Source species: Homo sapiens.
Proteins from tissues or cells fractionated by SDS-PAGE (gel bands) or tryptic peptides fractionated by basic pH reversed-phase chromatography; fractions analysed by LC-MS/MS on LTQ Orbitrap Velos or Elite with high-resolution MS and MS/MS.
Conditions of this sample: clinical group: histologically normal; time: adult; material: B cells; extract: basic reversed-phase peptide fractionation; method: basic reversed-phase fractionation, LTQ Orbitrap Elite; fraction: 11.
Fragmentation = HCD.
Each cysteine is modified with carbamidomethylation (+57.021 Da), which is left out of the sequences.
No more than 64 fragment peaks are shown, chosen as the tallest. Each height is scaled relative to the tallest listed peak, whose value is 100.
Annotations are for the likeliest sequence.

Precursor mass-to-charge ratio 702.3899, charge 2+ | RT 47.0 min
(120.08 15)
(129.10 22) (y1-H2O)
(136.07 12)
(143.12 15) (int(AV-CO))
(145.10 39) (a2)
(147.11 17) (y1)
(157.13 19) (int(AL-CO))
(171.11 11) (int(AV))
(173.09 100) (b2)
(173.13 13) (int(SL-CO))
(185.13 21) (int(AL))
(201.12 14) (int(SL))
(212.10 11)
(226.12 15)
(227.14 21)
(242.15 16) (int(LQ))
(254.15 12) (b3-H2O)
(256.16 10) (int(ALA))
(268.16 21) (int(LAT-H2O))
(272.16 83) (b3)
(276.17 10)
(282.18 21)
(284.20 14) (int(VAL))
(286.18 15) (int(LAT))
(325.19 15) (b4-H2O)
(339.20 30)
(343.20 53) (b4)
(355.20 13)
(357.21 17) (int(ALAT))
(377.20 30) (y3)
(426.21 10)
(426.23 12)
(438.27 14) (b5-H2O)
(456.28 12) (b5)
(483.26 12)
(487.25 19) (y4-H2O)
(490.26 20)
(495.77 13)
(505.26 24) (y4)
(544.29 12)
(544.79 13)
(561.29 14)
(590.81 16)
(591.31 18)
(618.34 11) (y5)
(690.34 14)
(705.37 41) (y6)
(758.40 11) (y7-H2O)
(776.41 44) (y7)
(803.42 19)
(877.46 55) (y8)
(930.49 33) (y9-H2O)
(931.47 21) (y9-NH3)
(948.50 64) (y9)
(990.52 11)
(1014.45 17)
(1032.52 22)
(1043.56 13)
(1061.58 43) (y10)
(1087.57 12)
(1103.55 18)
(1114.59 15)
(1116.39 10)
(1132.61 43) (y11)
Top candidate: TAVALATASLQTEK
Reliability: confident, 99%
Error: -1.1 ppm
Explained intensity: 69%
Source protein: GA-binding protein alpha chain (GABPA, Q06546)
Protein positions: 439-452
Neutral mass: 1402.765 Da